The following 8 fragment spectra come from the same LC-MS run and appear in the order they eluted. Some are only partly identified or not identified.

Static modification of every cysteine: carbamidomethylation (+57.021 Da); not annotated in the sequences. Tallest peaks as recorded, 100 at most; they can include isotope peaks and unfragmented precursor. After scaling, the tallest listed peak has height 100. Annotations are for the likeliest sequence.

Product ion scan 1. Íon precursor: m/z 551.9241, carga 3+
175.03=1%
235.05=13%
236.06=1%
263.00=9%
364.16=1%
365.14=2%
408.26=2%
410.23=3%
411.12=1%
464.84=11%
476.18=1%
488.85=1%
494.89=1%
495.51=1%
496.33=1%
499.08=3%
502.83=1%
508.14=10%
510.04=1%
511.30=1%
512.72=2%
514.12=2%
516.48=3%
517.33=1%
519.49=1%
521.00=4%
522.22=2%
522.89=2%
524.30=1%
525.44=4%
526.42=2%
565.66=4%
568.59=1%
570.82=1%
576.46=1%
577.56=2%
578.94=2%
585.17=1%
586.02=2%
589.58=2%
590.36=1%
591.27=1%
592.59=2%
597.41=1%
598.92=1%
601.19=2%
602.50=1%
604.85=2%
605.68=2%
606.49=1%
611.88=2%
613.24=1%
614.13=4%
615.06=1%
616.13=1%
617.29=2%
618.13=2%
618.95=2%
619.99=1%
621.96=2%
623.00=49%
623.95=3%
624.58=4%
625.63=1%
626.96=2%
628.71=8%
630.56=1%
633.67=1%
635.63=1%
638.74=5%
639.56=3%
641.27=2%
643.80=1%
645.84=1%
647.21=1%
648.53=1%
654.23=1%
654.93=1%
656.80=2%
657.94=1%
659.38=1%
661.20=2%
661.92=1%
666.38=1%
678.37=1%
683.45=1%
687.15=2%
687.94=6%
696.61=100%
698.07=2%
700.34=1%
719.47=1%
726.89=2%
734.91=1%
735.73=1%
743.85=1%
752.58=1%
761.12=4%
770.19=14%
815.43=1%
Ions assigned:
mz,ion
565.66,y10++
623.00,y11++ +N[+0.9840]
696.61,y12++ +F
464.84,y12+++
263.00,b2 +DF
410.23,b3 +F
525.44,b4 +N[+0.9840]
235.05,a2
770.19,y13++ or b13++
411.12,b3 13C
Interpretation: DFFN[+0.9840]GKEPCKSINP (confidence 65%); alternatively DFFNGKEPCKSIN[+0.9840]P (confidence 10%)
The doubt is over which residue is modified.

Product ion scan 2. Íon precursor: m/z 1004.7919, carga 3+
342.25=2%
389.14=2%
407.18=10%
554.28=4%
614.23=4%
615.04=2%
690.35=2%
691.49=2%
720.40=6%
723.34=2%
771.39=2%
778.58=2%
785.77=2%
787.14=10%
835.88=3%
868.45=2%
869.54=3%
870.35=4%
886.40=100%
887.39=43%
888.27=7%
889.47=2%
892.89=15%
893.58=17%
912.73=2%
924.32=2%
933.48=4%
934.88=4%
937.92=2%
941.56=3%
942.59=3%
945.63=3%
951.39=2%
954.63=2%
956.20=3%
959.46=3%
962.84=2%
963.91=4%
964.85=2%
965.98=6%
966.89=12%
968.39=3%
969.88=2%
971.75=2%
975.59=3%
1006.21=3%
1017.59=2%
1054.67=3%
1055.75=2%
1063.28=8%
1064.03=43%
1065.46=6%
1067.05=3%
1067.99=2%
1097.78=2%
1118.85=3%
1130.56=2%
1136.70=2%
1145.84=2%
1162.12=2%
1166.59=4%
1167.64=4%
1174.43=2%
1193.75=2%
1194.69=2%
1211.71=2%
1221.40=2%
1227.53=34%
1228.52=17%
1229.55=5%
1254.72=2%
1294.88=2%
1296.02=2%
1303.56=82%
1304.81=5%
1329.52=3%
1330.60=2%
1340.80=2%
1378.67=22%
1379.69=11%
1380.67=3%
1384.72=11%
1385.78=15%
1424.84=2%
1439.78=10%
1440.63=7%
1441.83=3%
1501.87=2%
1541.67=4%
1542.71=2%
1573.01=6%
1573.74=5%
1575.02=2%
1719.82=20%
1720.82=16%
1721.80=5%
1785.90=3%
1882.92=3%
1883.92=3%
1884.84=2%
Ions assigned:
mz,ion
886.40,y7
1227.53,y10 +PED
614.23,y10++
720.40,y12++ +PD
1167.64,y19++
1254.72,y21++ +SS
1303.56,y22++ +P
1384.72,y23++ +Y
407.18,b3 +DKY
933.48,b8
1340.80,b11 +PFY
787.14,b13++ +TM
892.89,b15++ +PD
941.56,b16++ +P
771.39,y6-H2O
868.45,y7-H2O
1439.78,y24-H2O++ or y12
887.39,y7 13C
1228.52,y10 13C
Interpretation: DKYPSSVRPFYTMPDPEDPRYSNSY via the M+1 peak (confidence 99%)
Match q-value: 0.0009

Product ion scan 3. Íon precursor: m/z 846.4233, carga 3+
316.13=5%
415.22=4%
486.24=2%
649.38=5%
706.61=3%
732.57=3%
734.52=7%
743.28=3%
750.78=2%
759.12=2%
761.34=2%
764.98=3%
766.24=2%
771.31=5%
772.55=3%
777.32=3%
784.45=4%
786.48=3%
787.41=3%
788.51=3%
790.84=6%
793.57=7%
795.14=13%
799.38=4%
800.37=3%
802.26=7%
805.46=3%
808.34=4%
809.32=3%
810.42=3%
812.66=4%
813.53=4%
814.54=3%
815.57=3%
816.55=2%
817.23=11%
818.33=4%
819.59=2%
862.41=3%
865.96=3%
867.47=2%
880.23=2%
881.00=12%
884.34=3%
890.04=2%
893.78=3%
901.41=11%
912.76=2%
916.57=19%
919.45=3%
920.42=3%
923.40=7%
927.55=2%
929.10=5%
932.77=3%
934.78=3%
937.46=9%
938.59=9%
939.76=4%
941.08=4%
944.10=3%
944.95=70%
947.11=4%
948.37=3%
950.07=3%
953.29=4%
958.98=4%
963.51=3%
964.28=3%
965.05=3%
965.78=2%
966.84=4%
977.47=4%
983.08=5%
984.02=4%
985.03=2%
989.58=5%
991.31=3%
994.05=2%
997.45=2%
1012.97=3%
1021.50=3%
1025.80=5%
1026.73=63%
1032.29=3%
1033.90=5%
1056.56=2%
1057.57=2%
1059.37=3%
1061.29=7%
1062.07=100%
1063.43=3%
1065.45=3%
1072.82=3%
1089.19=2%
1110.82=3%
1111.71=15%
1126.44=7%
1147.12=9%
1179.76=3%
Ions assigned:
mz,ion
881.00,y17++
916.57,y18++ +A
944.95,y19++ +G
1026.73,y20++ +Y
1062.07,y21++ +A
1111.71,y22++ +V
1147.12,y23++ +A
316.13,b3 +DEA
415.22,b4 +V
486.24,b5 +A
649.38,b6 +Y
777.32,b8 +GA
Interpretation: DEAVAYGAAVQAAVLTNKADSDKTQ[+0.9840] (confidence 20%); alternatively DEAVAYGAAVQAAVLTN[+0.9840]KADSDKTQ (confidence 10%)

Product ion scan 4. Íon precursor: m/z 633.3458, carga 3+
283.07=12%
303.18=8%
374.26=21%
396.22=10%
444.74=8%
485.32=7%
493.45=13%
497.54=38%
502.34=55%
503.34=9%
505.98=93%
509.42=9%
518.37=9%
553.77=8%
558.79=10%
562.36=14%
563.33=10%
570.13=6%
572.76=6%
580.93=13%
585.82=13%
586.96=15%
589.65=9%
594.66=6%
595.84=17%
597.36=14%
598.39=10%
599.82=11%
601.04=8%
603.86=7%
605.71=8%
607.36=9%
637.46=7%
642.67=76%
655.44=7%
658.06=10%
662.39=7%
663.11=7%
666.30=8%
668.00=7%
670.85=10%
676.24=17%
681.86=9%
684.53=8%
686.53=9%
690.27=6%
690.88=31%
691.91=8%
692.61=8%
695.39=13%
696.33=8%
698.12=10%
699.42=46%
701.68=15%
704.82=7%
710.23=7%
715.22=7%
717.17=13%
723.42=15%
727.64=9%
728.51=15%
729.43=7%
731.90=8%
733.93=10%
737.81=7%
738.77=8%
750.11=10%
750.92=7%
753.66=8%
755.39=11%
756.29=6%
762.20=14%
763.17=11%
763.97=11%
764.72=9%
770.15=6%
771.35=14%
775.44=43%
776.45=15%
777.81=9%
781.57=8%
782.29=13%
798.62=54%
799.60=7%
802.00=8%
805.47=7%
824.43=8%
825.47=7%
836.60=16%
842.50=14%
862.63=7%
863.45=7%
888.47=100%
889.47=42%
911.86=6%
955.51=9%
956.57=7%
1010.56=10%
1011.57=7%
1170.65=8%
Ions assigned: -
Interpretation: no reliable match

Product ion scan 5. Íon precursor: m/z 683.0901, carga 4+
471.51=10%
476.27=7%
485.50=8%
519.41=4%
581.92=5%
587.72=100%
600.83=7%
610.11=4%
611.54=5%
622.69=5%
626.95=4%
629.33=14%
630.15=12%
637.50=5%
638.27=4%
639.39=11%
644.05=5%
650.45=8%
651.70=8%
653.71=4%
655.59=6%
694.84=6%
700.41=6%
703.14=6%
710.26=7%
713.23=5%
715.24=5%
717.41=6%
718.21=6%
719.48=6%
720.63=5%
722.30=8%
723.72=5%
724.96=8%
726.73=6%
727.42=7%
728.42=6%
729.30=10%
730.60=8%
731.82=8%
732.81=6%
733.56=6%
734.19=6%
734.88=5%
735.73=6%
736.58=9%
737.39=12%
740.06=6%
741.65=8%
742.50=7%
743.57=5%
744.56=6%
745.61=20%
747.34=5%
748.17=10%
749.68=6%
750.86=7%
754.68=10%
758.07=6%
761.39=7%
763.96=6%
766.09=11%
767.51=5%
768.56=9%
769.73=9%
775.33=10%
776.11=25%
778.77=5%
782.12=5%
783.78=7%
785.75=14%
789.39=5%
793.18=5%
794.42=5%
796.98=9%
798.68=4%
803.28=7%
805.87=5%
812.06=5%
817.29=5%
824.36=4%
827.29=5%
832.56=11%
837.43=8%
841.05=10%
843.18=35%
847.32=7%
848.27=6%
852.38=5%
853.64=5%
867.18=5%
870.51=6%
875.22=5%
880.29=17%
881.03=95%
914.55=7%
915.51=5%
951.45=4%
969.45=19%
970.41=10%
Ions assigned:
mz,ion
629.33,y11++
775.33,y13++ +YE
587.72,y15+++ +PI
785.75,y21+++
843.18,y23+++ +GD
969.45,b10
736.58,b14++
970.41,b10 13C
Interpretation: DSGDGVTHTVPIYEGYALPHAIM[+15.9949]RL via the M+1 peak (confidence 98%)
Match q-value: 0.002

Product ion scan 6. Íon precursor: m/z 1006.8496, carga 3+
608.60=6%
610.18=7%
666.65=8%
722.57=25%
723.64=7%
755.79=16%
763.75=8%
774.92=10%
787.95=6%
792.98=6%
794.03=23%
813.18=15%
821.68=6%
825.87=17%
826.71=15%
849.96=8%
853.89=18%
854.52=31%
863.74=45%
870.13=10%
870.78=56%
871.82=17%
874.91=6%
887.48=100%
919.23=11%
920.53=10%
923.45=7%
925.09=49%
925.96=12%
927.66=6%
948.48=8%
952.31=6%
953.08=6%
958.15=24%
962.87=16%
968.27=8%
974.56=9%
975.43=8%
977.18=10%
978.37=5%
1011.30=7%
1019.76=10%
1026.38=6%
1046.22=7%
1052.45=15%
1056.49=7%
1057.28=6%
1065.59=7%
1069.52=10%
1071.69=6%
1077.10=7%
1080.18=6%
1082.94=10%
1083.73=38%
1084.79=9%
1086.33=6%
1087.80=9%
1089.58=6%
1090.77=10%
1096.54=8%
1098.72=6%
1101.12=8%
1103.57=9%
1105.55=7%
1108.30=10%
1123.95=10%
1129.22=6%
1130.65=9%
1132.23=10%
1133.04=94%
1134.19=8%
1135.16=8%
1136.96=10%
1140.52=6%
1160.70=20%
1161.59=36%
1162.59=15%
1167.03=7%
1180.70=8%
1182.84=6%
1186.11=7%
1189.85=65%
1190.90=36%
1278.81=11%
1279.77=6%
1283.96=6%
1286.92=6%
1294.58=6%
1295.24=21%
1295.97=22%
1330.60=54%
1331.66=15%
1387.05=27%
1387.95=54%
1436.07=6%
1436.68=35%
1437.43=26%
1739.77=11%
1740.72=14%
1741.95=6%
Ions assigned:
mz,ion
1052.45,y11
1278.81,y13 +PE
968.27,y29+++
1105.55,b11
813.18,b16++
1739.77,b17 +D
870.78,b17++
919.23,b18++ +P
1082.94,b21++ +EAQ
722.57,b21+++
1133.04,b22++ +V
1189.85,b24++ +GG
825.87,b25+++ +P
1294.58,b26++ +I
863.74,b26+++
1330.60,b27++ +A
887.48,b27+++
1387.05,b28++ +L
925.09,b28+++
1436.68,b29++ +V
974.56,b19-H2O++
1180.70,b24-H2O++
958.15,b29+++ or b10
1279.77,y13 13C
1740.72,b17 13C
Interpretation: DGRFSGGSHGFLIGHVDPEAQVGGPIALVQ via the M+1 peak (confidence 65%); alternatively DGRFSGGSHGFLIGHVDPEAQ[+0.9840]VGGPIALVQ (confidence 30%)
The 1 Da shift has two readings: isotope or deamidation.

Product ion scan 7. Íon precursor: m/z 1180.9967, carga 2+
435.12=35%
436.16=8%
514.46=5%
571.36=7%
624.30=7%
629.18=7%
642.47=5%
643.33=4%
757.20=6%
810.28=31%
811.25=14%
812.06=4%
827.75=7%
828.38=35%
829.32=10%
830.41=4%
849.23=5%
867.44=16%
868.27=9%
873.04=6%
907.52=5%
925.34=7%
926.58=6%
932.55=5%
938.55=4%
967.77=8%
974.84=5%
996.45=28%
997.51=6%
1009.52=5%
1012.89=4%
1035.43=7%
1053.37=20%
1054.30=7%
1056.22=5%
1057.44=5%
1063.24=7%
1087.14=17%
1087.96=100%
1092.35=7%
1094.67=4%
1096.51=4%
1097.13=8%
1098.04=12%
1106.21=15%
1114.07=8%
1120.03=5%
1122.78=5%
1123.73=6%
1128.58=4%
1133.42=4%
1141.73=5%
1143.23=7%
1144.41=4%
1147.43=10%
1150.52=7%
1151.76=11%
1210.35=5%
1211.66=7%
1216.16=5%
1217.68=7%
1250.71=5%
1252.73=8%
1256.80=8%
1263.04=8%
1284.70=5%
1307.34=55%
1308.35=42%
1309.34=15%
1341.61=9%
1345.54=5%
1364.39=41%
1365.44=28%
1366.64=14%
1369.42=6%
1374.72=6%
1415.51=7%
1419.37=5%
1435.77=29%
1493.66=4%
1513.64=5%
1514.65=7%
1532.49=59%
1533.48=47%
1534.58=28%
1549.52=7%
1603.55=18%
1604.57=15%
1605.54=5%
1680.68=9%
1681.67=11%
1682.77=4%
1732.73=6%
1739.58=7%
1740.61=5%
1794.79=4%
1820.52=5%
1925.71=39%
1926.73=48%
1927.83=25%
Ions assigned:
mz,ion
435.12,y4
1056.22,y11
1210.35,y13 +PG
1307.34,y14 +P
1364.39,y15 +G
1532.49,y17 +PA
1603.55,y18 +A
1087.96,y23++
629.18,b6
757.20,b7 +K
828.38,b8 +A
996.45,b10 +PA
1053.37,b11 +G
1150.52,b12 +P
1549.52,b17
1680.68,b18 +M
1794.79,b20 +GG
1925.71,b21 +M
1106.21,b24++ +PGM
1114.07,y24-H2O++
810.28,b8-H2O
1035.43,b11-H2O
1133.42,b12-NH3
1435.77,b15 or y16
436.16,y4 13C
829.32,b8 13C
997.51,b10 13C
1054.30,b11 13C
1308.35,y14 13C
1365.44,y15 13C
1533.48,y17 13C
1604.57,y18 13C
1681.67,b18 13C
1926.73,b21 13C
Interpretation: DAPEESKAPAGPPGMGGMGGMPGMM via the M+1 peak (confidence 99%)
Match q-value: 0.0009

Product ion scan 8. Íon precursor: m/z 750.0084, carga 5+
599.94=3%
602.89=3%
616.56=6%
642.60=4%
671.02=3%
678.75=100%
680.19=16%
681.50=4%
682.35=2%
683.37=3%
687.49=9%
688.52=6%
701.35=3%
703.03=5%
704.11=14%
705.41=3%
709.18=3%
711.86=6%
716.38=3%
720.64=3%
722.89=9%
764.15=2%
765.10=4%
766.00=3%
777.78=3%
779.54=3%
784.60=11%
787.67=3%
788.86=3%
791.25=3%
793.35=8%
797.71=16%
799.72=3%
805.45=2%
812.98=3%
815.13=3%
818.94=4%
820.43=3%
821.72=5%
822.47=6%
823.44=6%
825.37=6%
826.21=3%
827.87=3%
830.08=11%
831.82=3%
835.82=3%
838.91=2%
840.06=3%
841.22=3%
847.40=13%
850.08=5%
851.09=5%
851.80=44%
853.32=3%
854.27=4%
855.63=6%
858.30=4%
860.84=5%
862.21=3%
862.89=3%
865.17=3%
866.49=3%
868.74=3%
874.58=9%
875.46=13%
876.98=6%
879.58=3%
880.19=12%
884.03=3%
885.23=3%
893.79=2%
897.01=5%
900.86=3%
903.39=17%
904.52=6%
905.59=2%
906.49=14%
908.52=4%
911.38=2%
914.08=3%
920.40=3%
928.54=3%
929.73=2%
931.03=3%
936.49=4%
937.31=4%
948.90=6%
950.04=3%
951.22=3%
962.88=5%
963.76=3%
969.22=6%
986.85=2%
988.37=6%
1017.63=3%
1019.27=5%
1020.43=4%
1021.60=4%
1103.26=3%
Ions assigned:
mz,ion
687.49,y6
906.49,y17++
680.19,y19+++ +LL
722.89,y20+++ +K
784.60,y21+++ +W
903.39,b8
875.46,a8
904.52,b8 13C
Interpretation: DDLSEETIKSYLWKLLNSGRVVPGYGHAVLRKT via the M+1 peak (confidence 85%)
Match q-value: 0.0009

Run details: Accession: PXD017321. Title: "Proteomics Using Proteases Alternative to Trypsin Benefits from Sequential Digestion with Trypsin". Sample origin: Schizosaccharomyces pombe OY26. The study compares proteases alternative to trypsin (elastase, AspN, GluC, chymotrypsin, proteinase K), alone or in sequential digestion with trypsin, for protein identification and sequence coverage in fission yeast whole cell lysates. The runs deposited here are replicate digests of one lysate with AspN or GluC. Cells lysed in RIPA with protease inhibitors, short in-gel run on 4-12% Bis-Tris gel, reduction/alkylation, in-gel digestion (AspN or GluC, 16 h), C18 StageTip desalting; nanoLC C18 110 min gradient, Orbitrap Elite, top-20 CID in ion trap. Experimental condition: strain: oy26; material: whole cell lysate; extract: in-gel digest with AspN. The peptides result from digestion with Asp-N. Which instrument and fragmentation? LTQ Orbitrap Elite and CID. Fragments were measured at unit resolution, so match them within 0.5 m/z.